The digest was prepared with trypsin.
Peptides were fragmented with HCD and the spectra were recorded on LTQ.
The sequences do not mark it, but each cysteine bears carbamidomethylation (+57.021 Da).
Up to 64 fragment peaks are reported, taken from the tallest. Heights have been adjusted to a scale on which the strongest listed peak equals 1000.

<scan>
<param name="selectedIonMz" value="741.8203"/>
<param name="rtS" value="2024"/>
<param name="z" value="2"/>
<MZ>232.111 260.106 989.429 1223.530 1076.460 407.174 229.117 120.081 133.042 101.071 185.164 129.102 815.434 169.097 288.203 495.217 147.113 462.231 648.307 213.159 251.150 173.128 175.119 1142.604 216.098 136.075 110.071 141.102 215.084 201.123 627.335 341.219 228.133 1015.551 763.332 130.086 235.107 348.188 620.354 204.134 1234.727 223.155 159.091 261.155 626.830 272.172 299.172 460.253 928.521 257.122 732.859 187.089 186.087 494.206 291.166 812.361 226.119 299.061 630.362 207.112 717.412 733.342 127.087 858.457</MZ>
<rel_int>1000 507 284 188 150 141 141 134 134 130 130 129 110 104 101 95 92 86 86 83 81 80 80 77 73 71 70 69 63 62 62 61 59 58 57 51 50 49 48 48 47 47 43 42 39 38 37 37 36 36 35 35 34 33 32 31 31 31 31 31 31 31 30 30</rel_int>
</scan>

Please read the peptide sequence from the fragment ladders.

The precursor at m/z 741.8203, charge 2+, has a neutral mass of 1481.626 Da.

y series, C-terminal end first, starting from the mass of water plus a proton (19.018):
y1 147.113: +128.095 = K
y2 204.134: +57.021 = G
y3 291.166: +87.032 = S
y4 348.188: +57.022 = G
y5 462.231: +114.043 = N
y6 648.307: +186.076 = W
y7 763.332: +115.025 = D
y9 989.429: +226.097 = perhaps E + P (order unknown)
y10 1076.460: +87.031 = S
y11 1223.530: +147.070 = F
From the final y ion to the full peptide (MH+): 259.10 = perhaps C(+57.02) + V, or M + Q (order unknown)

b fragments, read from the N-terminus, starting with one proton (1.007):
b2 260.106: +259.099 = perhaps C(+57.02) + V, or M + Q (order unknown)
b3 407.174: +147.068 = F
b4 494.206: +87.032 = S

Putting the steps together: <gap 259.099>FS<gap 226.097>DWNGSGK. This is not a full sequence.

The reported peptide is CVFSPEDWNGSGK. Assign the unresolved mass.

259.099 = C[+57.0215]V (calculated 259.099)
226.097 = PE (calculated 226.095)
Total: 1481.625 Da calculated, 1481.626 Da from the precursor.

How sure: 0.99
Ion assignments: {"147.113": "y1", "204.134": "y2", "291.166": "y3", "348.188": "y4", "462.231": "y5", "648.307": "y6", "763.332": "y7", "989.429": "y9", "495.217": "y9++", "1076.460": "y10", "1223.530": "y11", "260.106": "b2", "407.174": "b3", "494.206": "b4", "129.102": "y1-H2O", "130.086": "y1-NH3", "133.042": "a1", "232.111": "a2", "207.112": "internal FS-CO", "235.107": "internal FS", "120.081": "imm. F", "159.091": "imm. W"}